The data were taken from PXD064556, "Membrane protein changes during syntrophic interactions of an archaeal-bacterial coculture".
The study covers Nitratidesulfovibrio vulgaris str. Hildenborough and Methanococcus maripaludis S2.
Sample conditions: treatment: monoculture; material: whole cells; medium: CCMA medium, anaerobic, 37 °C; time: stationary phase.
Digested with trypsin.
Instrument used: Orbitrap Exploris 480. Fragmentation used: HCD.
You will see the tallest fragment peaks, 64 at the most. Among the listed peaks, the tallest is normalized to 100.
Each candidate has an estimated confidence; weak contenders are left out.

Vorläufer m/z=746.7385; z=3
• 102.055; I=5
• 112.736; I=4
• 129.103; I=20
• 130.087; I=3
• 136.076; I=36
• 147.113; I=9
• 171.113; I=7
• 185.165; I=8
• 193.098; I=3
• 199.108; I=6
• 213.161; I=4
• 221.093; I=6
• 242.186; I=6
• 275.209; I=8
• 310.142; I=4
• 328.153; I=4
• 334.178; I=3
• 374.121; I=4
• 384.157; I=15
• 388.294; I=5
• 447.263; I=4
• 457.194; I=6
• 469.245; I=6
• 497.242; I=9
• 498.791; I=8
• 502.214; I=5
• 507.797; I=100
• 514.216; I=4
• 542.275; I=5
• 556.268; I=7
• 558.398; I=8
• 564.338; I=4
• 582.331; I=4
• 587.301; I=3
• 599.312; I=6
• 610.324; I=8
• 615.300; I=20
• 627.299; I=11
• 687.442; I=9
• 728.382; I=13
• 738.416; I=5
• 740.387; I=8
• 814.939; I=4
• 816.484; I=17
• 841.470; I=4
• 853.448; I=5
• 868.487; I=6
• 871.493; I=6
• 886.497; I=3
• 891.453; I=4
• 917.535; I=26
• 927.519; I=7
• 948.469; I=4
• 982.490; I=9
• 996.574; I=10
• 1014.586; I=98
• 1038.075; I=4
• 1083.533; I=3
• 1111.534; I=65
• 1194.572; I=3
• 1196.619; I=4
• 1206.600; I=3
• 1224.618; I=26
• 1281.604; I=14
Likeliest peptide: YGYILKDEEIPTEEGIIKK (confident, 99%)
Chemical formula: C103H164N22O33 | Monoisotopic mass: 2237.1831 Da | Precursor mass error: +4.7 ppm | Bond coverage: 17 of 18 | Species: Methanococcus maripaludis | Stretches of unproven order: G15-I16
Annotation:
m/z 102.055: Imm-E
m/z 129.103: y1-H2O
m/z 130.087: y1-NH3
m/z 136.076: Imm-Y
m/z 147.113: y1
m/z 171.113: internal GI
m/z 193.098: a2
m/z 199.108: internal PT
m/z 221.093: b2
m/z 242.186: internal LK
m/z 275.209: y2
m/z 310.142: internal PTE-H2O
m/z 328.153: internal PTE
m/z 334.178: internal GYI
m/z 374.121: internal DEE
m/z 384.157: b3
m/z 388.294: y3
m/z 447.263: internal GYIL
m/z 457.194: internal PTEE
m/z 469.245: a4
m/z 497.242: b4
m/z 498.791: y9-H2O^2
m/z 502.214: internal KDEE
m/z 507.797: y9^2
m/z 514.216: internal PTEEG
m/z 556.268: b9^2
m/z 558.398: y5
m/z 564.338: y10^2
m/z 582.331: a5
m/z 610.324: b5
m/z 627.299: internal PTEEGI
m/z 687.442: y6
m/z 738.416: b6
m/z 814.939: y14^2
m/z 816.484: y7
m/z 853.448: b7
m/z 871.493: y15^2
m/z 917.535: y8
m/z 982.490: b8
m/z 996.574: y9-H2O
m/z 1014.586: y9
m/z 1038.075: y18^2
m/z 1083.533: a9
m/z 1111.534: b9
m/z 1196.619: a10
m/z 1206.600: b10-H2O
m/z 1224.618: b10